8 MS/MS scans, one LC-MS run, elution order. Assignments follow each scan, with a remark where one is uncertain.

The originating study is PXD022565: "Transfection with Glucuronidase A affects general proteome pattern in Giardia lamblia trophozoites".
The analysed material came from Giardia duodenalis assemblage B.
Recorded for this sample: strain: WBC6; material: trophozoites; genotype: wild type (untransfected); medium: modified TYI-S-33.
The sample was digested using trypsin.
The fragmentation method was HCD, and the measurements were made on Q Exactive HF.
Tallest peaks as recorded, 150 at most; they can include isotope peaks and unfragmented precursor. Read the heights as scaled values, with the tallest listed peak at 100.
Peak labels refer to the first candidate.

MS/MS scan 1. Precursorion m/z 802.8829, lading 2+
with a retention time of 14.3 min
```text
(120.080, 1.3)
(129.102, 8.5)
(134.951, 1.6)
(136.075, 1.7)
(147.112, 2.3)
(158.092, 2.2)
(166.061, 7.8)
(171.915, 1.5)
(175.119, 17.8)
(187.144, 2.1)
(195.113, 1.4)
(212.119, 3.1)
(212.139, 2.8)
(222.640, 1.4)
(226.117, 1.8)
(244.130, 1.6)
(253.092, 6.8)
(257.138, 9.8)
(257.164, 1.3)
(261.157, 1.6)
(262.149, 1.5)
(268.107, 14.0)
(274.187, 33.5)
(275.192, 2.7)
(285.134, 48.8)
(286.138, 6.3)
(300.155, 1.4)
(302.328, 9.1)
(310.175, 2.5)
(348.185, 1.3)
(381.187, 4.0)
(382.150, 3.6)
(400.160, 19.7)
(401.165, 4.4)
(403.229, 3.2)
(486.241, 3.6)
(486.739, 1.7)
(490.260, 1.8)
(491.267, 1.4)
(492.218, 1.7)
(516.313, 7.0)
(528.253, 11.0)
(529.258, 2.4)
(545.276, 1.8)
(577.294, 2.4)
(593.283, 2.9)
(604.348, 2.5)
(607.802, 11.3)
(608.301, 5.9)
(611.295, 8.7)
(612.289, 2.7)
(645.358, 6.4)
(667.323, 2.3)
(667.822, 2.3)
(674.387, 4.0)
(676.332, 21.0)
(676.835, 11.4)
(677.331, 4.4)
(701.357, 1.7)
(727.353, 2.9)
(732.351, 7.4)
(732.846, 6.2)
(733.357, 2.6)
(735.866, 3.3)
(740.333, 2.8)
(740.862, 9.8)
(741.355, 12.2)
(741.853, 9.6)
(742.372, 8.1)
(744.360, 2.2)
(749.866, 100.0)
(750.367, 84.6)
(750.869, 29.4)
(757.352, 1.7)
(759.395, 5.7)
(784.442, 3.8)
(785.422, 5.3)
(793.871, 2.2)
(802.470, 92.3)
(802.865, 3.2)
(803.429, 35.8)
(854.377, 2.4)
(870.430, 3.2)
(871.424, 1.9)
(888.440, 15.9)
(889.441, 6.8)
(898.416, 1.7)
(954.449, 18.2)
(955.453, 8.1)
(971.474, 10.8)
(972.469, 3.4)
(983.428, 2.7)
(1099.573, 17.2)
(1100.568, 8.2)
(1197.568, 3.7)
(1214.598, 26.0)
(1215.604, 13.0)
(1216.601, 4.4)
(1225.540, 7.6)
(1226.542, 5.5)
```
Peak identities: 129.102 is y1-H2O, 147.112 is y1, 244.130 is y3-NH3, 261.157 is y3, 300.155 is b3, 348.185 is y4, 490.260 is y6, 612.289 is b7, 741.355 is b8, 793.871 is precursor-H2O(2+)
Plausible peptides:
1) IGEAPGSEIC[Carbamidomethyl]TAASGGK (more likely than not)

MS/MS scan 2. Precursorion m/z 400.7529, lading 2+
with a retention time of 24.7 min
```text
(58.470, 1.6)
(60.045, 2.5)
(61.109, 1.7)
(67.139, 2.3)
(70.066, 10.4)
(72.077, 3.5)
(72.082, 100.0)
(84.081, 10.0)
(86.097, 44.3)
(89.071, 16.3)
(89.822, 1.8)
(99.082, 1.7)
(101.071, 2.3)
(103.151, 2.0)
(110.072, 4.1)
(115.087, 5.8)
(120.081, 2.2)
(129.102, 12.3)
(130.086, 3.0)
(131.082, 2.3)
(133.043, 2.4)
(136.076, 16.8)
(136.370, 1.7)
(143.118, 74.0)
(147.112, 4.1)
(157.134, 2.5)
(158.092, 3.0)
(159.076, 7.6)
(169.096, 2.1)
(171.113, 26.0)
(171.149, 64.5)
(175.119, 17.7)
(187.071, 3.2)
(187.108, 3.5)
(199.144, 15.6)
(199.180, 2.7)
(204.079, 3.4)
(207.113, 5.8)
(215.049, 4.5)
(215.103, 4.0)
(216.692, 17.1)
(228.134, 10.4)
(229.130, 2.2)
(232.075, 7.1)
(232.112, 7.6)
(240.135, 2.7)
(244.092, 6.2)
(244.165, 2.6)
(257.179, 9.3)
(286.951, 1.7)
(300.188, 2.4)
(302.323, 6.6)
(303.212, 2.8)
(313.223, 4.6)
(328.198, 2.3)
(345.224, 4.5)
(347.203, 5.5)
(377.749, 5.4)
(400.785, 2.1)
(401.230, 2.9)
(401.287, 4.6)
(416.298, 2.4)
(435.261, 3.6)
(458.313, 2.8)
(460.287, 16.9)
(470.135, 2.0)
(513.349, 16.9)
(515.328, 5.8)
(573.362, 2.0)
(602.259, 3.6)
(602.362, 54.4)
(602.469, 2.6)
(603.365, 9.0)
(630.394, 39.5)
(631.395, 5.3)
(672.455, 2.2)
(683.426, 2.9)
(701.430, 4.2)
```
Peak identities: 60.045 is Imm-S, 72.082 is Imm-V, 86.097 is Imm-L/I, 158.092 is y1-NH3, 169.096 is int VS-H2O, 171.149 is a2, 175.119 is y1, 187.108 is int VS, 199.144 is b2, 328.198 is y3-NH3, 345.224 is y3, 458.313 is y4, 515.328 is y5, 602.362 is y6, 603.365 is y6+i, 683.426 is y7-H2O, 701.430 is y7
Plausible peptides:
1) VVSGLGLR (highly likely)
Modified residues: none; Formula: C35H65N11O10; Error: -0.4 ppm
Likely interfering peptide: AVGILTAR/2 at m/z 400.75, with 171.113 is b2, 228.134 is b3, 347.203 is y3, 460.287 is y4, 630.394 is y6

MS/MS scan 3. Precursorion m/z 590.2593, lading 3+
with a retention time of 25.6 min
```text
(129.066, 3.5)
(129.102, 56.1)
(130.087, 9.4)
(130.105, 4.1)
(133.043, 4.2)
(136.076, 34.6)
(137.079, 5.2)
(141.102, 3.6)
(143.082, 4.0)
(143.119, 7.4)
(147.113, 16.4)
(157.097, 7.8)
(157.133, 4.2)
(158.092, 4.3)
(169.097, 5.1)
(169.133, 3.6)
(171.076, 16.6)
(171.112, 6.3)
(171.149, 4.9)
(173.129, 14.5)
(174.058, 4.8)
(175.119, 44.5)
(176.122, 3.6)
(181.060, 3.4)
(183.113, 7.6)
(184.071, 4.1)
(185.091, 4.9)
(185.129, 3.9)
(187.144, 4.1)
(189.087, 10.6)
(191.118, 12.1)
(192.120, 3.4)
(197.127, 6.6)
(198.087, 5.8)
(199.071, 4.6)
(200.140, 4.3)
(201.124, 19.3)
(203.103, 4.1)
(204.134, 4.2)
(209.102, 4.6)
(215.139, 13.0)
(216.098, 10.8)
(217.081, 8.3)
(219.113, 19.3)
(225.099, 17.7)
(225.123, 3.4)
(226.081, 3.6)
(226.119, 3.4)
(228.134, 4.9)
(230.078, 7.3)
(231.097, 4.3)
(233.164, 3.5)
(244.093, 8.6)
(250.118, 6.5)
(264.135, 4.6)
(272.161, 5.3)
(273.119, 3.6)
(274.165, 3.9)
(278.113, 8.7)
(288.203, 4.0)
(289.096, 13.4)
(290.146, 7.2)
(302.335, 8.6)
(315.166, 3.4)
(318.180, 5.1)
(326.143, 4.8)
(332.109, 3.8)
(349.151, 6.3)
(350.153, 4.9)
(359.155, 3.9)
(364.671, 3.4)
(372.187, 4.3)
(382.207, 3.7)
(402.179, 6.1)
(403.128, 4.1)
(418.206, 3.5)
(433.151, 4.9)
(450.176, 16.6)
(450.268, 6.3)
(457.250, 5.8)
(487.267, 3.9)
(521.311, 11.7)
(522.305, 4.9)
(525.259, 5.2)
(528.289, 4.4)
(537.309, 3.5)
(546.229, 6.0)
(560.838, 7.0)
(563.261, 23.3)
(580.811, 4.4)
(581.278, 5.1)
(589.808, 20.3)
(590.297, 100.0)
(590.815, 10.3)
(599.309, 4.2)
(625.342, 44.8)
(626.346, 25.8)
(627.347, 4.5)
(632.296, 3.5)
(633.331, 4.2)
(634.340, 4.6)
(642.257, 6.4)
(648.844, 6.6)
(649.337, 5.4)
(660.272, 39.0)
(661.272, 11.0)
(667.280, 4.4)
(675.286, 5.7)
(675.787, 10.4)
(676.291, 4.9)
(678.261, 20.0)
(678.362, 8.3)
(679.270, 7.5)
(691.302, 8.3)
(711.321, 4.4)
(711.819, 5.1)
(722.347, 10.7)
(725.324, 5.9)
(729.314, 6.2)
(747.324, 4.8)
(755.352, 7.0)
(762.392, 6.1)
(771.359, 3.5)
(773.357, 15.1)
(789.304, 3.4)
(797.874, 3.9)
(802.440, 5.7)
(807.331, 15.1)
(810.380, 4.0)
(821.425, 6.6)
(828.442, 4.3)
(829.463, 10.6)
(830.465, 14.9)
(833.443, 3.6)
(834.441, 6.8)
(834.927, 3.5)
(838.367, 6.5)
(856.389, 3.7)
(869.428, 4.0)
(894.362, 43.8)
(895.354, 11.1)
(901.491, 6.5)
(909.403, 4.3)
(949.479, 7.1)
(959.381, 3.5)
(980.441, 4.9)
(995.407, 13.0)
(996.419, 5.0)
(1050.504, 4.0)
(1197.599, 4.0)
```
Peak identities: nothing assigned
Plausible peptides: no peptide assigned
Seems to contain ions of: SLAAFGNDTER/2 at m/z 590.78, with 175.119 is y1, 201.124 is b2, 272.161 is b3, 691.302 is y6, 838.367 is y7, 909.403 is y8, 980.441 is y9

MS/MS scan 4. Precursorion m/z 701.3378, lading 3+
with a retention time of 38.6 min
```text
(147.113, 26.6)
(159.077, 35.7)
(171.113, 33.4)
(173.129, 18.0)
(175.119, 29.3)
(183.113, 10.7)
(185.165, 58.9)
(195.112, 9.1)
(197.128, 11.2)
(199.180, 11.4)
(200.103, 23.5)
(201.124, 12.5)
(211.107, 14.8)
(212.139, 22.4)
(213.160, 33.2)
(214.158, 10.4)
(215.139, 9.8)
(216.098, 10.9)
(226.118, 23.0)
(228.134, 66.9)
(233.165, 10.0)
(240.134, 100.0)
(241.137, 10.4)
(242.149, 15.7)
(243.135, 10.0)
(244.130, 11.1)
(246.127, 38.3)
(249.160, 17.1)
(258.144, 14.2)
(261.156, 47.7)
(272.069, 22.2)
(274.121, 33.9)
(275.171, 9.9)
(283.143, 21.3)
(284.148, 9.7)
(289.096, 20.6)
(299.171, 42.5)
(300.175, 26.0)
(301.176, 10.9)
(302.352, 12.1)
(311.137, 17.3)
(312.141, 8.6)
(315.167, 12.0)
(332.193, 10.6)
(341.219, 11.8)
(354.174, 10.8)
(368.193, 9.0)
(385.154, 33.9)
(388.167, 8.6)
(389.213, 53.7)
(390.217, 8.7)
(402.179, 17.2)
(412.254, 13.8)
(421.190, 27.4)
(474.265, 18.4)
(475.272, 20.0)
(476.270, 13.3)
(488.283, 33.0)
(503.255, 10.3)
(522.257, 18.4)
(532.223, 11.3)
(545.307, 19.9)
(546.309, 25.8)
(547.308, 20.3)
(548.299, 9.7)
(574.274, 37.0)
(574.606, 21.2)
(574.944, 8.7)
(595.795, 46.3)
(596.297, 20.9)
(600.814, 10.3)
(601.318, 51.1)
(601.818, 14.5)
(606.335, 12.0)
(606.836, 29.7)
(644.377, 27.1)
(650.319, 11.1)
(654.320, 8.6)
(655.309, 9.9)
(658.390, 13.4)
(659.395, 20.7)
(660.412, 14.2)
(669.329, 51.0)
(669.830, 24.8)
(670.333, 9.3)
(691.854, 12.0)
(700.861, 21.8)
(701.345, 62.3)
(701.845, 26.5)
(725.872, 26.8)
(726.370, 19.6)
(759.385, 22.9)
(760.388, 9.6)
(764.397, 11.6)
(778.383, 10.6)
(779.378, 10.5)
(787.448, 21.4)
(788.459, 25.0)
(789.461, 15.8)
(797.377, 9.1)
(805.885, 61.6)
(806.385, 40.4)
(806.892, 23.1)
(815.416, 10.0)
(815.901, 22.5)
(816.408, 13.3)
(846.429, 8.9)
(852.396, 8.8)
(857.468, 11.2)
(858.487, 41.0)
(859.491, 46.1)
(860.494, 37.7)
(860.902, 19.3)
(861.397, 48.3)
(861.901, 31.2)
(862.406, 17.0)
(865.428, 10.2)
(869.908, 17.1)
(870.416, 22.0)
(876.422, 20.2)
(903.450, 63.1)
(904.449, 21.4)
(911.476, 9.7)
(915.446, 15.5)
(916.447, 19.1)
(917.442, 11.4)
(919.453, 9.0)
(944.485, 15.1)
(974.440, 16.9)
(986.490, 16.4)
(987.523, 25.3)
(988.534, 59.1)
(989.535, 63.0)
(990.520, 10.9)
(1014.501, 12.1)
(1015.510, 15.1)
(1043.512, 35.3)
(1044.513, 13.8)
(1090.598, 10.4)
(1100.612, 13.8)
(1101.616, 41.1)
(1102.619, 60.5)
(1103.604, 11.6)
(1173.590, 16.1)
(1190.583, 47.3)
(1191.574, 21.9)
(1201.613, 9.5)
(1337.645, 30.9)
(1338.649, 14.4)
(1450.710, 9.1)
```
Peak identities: nothing assigned
Plausible peptides: unknown

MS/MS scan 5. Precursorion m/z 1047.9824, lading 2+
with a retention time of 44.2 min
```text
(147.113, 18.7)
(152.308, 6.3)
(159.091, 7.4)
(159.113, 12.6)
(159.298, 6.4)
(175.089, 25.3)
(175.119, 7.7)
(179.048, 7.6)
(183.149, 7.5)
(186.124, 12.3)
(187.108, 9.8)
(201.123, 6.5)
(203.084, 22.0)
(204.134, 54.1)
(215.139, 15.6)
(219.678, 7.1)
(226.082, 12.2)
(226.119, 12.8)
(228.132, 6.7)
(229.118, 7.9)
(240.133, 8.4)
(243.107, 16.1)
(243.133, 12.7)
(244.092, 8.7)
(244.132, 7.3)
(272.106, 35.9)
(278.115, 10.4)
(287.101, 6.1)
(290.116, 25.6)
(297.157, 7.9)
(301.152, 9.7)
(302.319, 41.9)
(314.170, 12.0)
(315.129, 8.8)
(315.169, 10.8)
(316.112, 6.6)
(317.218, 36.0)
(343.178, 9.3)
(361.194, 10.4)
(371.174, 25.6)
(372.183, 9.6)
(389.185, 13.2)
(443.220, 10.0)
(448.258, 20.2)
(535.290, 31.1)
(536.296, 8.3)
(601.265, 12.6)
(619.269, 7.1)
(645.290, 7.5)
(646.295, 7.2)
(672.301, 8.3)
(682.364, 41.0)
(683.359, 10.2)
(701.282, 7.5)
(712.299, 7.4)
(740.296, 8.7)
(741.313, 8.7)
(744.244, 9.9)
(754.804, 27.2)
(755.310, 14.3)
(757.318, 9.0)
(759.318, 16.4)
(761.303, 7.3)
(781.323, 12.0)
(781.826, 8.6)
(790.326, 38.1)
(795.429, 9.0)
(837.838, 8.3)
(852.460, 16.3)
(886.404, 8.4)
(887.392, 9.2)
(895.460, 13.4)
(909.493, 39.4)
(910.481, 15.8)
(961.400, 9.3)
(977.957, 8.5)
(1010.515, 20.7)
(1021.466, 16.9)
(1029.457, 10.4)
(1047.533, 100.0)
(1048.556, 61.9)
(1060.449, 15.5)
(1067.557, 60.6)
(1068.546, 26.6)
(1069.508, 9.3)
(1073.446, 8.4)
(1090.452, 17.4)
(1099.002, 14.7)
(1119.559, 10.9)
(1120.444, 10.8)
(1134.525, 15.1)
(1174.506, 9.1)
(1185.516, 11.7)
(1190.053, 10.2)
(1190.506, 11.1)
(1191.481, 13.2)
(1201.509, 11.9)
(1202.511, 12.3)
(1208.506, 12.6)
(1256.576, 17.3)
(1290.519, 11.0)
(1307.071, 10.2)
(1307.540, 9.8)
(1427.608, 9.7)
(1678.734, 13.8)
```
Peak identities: nothing assigned
Plausible peptides: not identified

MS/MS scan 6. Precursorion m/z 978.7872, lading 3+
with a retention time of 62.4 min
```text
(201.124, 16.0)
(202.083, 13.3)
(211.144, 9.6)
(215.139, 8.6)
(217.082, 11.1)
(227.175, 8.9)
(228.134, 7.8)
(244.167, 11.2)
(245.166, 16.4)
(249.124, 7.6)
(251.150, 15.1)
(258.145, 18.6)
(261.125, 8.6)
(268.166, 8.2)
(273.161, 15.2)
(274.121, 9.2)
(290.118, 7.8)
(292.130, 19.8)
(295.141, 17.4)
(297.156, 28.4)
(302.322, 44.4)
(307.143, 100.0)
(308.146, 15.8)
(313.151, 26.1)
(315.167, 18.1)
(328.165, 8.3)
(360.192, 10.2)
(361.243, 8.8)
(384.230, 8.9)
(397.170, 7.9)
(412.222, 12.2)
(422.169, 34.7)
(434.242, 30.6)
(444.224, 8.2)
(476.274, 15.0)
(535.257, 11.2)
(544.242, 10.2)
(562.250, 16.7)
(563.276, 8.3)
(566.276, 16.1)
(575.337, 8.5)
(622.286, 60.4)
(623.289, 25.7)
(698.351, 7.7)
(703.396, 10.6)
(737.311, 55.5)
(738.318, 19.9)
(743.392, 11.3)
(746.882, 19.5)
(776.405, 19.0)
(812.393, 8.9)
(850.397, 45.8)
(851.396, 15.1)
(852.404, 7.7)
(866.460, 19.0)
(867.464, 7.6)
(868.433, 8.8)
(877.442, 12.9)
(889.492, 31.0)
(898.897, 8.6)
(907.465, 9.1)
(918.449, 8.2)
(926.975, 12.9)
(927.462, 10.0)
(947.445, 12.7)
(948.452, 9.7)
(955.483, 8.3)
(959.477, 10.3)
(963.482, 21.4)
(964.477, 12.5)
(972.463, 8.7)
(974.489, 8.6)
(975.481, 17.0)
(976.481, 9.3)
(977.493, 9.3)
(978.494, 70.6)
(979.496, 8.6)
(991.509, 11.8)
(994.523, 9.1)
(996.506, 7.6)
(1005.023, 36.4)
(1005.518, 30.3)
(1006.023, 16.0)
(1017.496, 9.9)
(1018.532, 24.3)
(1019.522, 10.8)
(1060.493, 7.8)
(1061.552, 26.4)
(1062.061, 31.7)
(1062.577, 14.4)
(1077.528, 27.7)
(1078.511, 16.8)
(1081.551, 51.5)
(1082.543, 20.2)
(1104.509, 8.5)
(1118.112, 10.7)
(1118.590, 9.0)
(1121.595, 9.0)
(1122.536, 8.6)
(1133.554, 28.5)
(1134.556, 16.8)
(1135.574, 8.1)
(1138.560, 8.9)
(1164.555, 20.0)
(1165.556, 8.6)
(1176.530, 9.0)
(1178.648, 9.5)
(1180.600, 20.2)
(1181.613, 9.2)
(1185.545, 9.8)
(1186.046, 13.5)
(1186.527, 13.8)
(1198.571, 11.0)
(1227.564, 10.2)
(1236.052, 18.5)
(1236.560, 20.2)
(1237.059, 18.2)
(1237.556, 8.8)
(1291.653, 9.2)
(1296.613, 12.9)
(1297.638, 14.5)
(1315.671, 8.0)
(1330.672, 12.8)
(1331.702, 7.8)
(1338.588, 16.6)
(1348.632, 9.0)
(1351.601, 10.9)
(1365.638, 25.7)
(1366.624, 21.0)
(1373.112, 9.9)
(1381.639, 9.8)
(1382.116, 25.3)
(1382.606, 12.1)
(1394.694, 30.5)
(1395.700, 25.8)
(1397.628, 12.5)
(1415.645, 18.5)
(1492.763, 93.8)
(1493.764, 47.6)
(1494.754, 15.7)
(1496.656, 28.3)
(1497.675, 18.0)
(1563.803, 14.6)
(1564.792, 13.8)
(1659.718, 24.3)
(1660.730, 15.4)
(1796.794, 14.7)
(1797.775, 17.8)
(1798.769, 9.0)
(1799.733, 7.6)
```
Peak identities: nothing assigned
Plausible peptides: no reliable match

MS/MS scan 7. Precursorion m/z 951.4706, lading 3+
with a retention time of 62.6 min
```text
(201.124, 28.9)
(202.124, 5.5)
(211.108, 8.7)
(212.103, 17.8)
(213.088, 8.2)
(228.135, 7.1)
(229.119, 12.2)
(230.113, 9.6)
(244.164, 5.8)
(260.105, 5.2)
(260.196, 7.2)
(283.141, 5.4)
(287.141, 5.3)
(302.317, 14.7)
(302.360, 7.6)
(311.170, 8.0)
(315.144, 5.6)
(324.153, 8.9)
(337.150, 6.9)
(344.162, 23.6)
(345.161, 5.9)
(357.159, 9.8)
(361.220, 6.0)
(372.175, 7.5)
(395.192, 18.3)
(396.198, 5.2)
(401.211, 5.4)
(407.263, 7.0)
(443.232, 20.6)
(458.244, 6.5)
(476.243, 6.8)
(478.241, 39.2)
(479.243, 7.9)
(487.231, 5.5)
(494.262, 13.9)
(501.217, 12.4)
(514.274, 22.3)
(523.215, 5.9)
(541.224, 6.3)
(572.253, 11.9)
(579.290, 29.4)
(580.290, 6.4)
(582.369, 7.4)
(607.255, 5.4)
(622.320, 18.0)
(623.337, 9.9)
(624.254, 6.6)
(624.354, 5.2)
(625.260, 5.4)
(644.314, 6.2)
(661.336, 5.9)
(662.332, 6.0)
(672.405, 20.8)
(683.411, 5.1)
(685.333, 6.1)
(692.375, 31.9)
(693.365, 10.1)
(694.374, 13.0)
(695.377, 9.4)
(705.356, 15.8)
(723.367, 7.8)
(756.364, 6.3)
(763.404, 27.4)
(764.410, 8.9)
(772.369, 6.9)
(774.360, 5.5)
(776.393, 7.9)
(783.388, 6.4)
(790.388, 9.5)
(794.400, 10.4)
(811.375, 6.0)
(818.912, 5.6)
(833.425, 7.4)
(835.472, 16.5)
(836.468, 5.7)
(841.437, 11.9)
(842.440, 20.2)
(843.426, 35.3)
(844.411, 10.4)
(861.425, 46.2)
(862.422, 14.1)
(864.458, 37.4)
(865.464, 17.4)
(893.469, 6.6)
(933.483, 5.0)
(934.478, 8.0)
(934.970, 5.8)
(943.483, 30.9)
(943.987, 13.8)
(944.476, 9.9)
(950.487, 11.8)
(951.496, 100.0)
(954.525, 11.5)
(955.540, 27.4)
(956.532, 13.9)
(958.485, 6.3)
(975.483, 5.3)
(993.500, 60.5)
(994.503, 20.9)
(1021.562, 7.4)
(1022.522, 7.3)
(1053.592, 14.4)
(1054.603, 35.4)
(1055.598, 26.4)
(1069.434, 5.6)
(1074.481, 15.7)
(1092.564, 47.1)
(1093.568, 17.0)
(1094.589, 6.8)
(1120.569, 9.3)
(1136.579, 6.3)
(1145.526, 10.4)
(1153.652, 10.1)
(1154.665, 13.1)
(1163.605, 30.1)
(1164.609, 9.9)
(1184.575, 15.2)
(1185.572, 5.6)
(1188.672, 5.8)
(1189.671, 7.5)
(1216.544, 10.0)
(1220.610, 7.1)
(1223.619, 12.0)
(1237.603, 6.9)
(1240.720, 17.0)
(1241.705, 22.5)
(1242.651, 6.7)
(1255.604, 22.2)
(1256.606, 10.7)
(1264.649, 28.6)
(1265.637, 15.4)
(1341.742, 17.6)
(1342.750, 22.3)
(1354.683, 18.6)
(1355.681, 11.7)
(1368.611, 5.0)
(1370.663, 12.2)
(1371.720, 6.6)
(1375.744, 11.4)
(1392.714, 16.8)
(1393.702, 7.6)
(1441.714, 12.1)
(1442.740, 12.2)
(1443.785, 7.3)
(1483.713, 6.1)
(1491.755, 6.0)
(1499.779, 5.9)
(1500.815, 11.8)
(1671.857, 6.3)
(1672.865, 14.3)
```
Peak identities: nothing assigned
Plausible peptides: none found
Seems to contain ions of: EVGDGTTSVVIFASEFLK/2 at m/z 949.99, with 229.119 is b2, 260.196 is y2, 407.263 is y3, 623.337 is y5, 694.374 is y6, 954.525 is y8, 1053.592 is y9

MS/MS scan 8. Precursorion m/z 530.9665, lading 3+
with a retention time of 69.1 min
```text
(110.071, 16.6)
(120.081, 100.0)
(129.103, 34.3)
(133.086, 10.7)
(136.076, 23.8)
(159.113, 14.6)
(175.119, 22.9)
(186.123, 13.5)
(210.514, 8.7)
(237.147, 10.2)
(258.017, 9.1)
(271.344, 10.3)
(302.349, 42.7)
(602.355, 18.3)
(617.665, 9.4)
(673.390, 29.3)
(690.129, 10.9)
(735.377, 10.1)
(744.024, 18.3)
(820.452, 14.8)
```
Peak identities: nothing assigned
Plausible peptides: not identified